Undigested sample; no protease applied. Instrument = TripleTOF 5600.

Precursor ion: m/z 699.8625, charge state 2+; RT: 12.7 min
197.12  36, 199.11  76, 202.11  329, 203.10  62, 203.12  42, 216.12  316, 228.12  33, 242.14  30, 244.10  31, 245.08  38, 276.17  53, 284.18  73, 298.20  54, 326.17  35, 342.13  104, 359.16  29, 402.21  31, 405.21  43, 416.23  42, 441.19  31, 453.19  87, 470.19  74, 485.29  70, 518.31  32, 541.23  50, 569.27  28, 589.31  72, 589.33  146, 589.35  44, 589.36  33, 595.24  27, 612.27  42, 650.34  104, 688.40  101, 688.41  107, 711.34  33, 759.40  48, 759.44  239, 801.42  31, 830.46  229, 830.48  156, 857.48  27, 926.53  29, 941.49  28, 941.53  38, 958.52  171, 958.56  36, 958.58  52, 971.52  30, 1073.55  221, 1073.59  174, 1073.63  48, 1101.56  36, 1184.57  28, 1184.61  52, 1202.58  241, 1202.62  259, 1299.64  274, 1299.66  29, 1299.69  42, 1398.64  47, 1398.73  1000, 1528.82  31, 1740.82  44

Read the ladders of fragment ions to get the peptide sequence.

Precursor record: m/z 699.8625 | charge 2+ | neutral mass 1397.710 Da.

y fragments, read from the C-terminus, starting with one water and one proton (19.018):
y2 276.17: +257.15 = a gap (could be E + K, or R + T, in either order)
y3 405.21: +129.04 = E
y5 589.33: +184.12 = a gap (could be A + L/I, in either order)
y6 688.40: +99.07 = V
y7 759.44: +71.04 = A
y8 830.46: +71.02 = A
y9 958.52: +128.06 = Q
y10 1073.55: +115.03 = D
y12 1299.66: +226.11 = a gap (could be E + P, in either order)
From the end of the y ladder to the whole peptide (MH+): 99.06 = V

b ladder as read from the N-terminus, with a proton (1.007) as the base:
b2 197.12: +196.11 = a gap (could be P + V, in either order)
b3 326.17: +129.05 = E
b4 441.19: +115.02 = D
b 711.34: +270.15 = a gap (could be N + R, in either order)

The complement of y 1299.66 lies 97.06 from b 197.12: P

What the steps support is VPEDQAAV[184.12]E[257.15]; they leave the rest open.

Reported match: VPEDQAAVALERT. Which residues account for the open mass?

The gap of 184.12 is AL, calculated 184.121.
The gap of 257.15 is RT, calculated 257.149.
Its calculated mass is 1397.715 Da, and the precursor gives 1397.710.

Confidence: 99%
Ions assigned: 276.17 (y2) | 405.21 (y3) | 589.33 (y5) | 688.40 (y6) | 759.44 (y7) | 830.46 (y8) | 958.52 (y9) | 1073.55 (y10) | 1202.62 (y11) | 1299.66 (y12) | 197.12 (b2) | 326.17 (b3) | 441.19 (b4) | 711.34 (b7) | 941.49 (y9-NH3) | 1184.57 (y11-H2O) | 342.13 (int(PED)) | 541.23 (int(PEDQA))